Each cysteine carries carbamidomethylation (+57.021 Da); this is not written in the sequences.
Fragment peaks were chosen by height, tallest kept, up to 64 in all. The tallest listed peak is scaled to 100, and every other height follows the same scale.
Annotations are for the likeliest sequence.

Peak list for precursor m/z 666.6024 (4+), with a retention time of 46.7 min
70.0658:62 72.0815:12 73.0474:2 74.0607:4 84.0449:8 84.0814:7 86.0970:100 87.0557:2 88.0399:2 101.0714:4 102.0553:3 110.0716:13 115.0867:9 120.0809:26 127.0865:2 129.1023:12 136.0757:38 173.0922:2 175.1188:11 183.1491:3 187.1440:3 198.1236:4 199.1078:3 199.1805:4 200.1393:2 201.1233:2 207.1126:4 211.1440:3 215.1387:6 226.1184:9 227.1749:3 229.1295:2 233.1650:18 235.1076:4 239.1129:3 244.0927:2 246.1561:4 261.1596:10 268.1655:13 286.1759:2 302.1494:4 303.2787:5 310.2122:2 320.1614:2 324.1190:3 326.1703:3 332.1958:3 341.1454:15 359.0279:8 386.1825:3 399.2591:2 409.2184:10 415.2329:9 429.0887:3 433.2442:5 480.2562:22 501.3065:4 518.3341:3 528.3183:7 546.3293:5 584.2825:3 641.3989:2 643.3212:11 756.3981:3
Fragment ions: 175.1188 = y1, 246.1561 = y2, 409.2184 = y3, 480.2562 = y4, 643.3212 = y5, 756.3981 = y6, 261.1596 = b2, 332.1958 = b3, 433.2442 = b4, 546.3293 = b5, 229.1295 = y2-NH3, 415.2329 = b4-H2O, 528.3183 = b5-H2O, 641.3989 = b6-H2O, 233.1650 = a2, 518.3341 = a5, 173.0922 = internal-AT, 183.1491 = internal-LP-CO, 187.1440 = internal-TL-CO, 198.1236 = internal-PQ-CO, 199.1078 = internal-PT, 199.1805 = internal-LL-CO, 207.1126 = internal-YA-CO, 211.1440 = internal-LP, 215.1387 = internal-TL, 226.1184 = internal-PQ, 227.1749 = internal-LL, 235.1076 = internal-YA, 239.1129 = internal-HT, 244.0927 = internal-QD, 268.1655 = internal-ATL-H2O, 286.1759 = internal-ATL, 302.1494 = internal-FAT-H2O, 320.1614 = internal-FAT, 326.1703 = internal-PLD, 341.1454 = internal-PQD, 386.1825 = internal-TFH, 399.2591 = internal-ATLL, 584.2825 = internal-PTFHT, 70.0658 = immonium P, 74.0607 = immonium T, 84.0449 = immonium Q-NH3, 86.0970 = immonium L/I, 88.0399 = immonium D, 101.0714 = immonium Q, 110.0716 = immonium H, 120.0809 = immonium F, 136.0757 = immonium Y
Best match: LFATLLPQDPTFHTPLDLYAYAR
Est. probability: 90%
Close rivals: n/a
Modifications: none; Share of listed intensity explained: 86%; Bond coverage: 10 of 22; Protein's organism: Mus musculus; Precursor neutral mass: 2662.380 Da; Residues whose order the peaks leave open: L1-F2, L6-D17

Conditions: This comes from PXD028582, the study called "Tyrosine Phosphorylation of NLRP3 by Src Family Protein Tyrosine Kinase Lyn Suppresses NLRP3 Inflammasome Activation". This one is from Mus musculus. Digestion enzyme: trypsin. Recorded on Q Exactive HF.